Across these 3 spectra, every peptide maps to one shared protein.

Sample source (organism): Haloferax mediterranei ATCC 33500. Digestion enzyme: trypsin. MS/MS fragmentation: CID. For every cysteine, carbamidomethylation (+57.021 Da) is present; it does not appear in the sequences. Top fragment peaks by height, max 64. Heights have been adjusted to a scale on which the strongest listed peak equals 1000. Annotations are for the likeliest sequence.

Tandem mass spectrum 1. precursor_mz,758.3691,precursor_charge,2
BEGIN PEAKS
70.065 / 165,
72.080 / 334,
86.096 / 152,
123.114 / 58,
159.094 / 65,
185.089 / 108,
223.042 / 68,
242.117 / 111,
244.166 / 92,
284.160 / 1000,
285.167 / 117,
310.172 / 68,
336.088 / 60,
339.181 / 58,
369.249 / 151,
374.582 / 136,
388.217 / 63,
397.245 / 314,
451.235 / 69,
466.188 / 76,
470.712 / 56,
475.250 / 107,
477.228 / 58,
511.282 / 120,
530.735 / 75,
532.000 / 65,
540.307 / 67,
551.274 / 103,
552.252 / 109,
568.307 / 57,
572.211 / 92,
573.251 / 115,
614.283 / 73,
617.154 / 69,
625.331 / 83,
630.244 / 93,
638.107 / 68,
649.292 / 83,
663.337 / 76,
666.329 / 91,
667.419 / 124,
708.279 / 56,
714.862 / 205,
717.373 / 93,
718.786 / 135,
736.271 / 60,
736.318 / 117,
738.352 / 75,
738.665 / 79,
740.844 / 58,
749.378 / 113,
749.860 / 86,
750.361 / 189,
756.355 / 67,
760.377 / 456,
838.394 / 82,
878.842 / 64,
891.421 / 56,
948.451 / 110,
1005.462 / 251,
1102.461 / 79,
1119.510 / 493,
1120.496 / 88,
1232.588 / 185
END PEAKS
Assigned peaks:
244.166  y2
388.217  y4
475.250  y5
663.337  y7
760.377  y8
891.421  y9
948.451  y10
1005.462  y11
1119.510  y12
1232.588  y13
666.329  y14^2+
714.862  y15^2+
185.089  b2
284.160  b3
397.245  b4
511.282  b5
568.307  b6
625.331  b7
551.274  b6-NH3
738.352  b8-H2O
369.249  a4
749.378  precursor-H2O^2+
749.860  precursor-NH3^2+
70.065  imm P
72.080  imm V
86.096  imm L/I
Suggested sequence: SPVINGGMPSTSGSPK, probability 90%

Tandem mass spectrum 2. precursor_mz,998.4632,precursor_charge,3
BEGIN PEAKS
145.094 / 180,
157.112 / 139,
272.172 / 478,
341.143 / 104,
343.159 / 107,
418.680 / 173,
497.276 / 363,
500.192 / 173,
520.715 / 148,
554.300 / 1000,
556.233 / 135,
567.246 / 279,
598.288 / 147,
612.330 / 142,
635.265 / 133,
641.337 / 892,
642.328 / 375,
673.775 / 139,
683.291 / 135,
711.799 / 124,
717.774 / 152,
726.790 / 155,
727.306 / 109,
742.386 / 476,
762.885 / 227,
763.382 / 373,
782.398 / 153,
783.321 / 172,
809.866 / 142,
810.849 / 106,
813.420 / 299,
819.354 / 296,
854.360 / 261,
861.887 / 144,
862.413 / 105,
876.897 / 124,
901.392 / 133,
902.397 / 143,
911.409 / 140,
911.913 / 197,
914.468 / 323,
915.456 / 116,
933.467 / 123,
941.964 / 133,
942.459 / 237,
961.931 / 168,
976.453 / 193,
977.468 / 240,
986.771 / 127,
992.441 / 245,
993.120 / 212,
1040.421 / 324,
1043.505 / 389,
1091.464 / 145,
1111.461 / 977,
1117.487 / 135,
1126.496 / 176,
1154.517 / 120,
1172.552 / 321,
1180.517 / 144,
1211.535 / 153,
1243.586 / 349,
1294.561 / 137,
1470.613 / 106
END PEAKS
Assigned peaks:
272.172  y2
497.276  y4
554.300  y5
641.337  y6
742.386  y7
813.420  y8
914.468  y9
1043.505  y10
1172.552  y11
1243.586  y12
762.885  y15^2+
941.964  y19^2+
977.468  y20^2+
567.246  b5
783.321  b7
854.360  b8
1040.421  b10
520.715  b10^2+
1111.461  b11
556.233  b11^2+
819.354  b17^2+
911.409  b19^2+
1126.496  b23^2+
1154.517  y24-H2O^2+
418.680  b8-H2O^2+
726.790  b15-NH3^2+
810.849  b17-NH3^2+
902.397  b19-H2O^2+
1117.487  b23-H2O^2+
1211.535  b25-H2O^2+
992.441  precursor-H2O^3+
343.159  internal APSS
763.382  y15^2+ 13C
911.913  b19^2+ 13C
942.459  y19^2+ 13C
Suggested sequence: THQEATDAGEAPSSSPALAEETATSGPQPR, probability 99%

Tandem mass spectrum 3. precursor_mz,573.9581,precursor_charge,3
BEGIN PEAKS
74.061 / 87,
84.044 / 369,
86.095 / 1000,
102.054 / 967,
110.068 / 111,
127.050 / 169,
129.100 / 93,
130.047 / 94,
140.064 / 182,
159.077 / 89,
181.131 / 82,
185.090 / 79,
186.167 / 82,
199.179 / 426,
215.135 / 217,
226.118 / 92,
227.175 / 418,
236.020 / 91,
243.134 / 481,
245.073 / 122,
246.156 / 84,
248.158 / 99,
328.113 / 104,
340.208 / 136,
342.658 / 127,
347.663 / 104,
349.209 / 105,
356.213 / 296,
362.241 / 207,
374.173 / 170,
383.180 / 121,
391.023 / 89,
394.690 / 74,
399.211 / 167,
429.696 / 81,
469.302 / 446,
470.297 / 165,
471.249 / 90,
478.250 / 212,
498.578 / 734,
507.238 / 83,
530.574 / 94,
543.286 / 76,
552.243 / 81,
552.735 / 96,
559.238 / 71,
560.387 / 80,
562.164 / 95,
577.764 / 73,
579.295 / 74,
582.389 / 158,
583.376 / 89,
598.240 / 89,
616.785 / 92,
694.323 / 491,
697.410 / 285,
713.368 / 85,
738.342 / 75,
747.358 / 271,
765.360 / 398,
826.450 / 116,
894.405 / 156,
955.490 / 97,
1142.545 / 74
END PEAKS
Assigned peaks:
74.061  y1^2+
248.158  y2
349.209  y3
478.250  y4
579.295  y5
694.323  y6
347.663  y6^2+
765.360  y7
383.180  y7^2+
894.405  y8
747.358  y13^2+
227.175  b2
469.302  b4
582.389  b5
697.410  b6
826.450  b7
955.490  b8
129.100  y1-H2O
374.173  y7-H2O^2+
738.342  y13-H2O^2+
199.179  a2
243.134  internal IE
84.044  imm E-H2O
86.095  imm L/I
102.054  imm E
Suggested sequence: IIIEIDEEADTETTK, probability 99%

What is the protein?
Uncharacterized protein (HFX_6074, I3RAE1).

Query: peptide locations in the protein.
IIIEIDEEADTETTK (3-17), THQEATDAGEAPSSSPALAEETATSGPQPR (37-66), SPVINGGMPSTSGSPK (118-133).

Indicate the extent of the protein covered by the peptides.
Coverage 29% (61/213 residues).